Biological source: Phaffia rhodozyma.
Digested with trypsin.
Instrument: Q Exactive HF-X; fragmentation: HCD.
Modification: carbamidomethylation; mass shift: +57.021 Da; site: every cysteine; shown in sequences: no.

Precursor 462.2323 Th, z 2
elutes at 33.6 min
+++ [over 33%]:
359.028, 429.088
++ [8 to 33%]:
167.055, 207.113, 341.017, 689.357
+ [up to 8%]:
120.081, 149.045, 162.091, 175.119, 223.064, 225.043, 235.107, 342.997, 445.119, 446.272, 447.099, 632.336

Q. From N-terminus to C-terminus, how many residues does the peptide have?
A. Peptide length = 9 residues.

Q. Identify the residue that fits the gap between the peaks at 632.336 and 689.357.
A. The observed gap, 57.021, agrees with the residue mass of glycine (G), 57.021.

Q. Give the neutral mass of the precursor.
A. Result 922.450 Da; calc: (m/z − 1.00728) × 2.

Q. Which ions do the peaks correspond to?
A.
m/z 175.119: y1
m/z 446.272: y4
m/z 632.336: y6
m/z 689.357: y7
m/z 235.107: b2
m/z 207.113: a2
m/z 120.081: imm. F

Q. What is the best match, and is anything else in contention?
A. SFGGEGLTR
Estimated probability: 0.99

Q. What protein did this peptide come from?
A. Uncharacterized protein (A0A0F7SKP0), residues 27 to 35.

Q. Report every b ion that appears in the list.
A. b2.

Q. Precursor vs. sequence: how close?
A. By calculation the m/z is 462.2327, which means an error of -0.9 ppm.

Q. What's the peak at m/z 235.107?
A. m/z 235.107 is assigned as b2, that is, the first 2 residues (SF), charge 1+.